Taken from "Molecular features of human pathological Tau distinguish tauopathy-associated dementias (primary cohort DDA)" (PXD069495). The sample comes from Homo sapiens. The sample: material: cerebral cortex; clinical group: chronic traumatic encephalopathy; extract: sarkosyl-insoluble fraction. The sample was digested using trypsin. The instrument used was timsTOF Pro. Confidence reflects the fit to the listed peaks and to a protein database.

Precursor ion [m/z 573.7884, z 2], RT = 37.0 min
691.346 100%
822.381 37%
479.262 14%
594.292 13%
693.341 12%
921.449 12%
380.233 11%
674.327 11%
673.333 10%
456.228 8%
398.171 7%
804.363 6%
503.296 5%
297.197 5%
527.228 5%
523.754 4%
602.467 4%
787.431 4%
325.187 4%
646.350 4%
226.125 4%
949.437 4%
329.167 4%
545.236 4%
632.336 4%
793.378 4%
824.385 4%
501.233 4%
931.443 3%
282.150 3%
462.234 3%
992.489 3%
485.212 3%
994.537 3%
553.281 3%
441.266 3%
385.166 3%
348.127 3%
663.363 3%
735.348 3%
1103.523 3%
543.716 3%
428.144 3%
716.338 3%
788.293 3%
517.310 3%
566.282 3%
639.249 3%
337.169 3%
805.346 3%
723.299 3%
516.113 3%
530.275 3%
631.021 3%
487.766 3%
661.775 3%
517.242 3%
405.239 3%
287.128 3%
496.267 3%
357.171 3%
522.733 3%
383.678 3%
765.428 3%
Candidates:
1) AT[Dehydrated]AVMPDGQFK (0.90)
Modified residues: dehydration on T2; Error: +7.2 ppm; Intensity explained: 52%; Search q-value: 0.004; Protein's organism: Homo sapiens; Observed mass: 1145.562 Da
What each peak is:
- 479.262: y4
- 594.292: y5 +D
- 691.346: y6 +P
- 822.381: y7 +M
- 921.449: y8 +V
- 992.489: y9 +A
- 325.187: b4
- 456.228: b5 +M
- 553.281: b6 +P
- 462.234: y4-NH3
- 673.333: y6-H2O
- 337.169: y6-H2O++
- 545.236: internal-PDGQF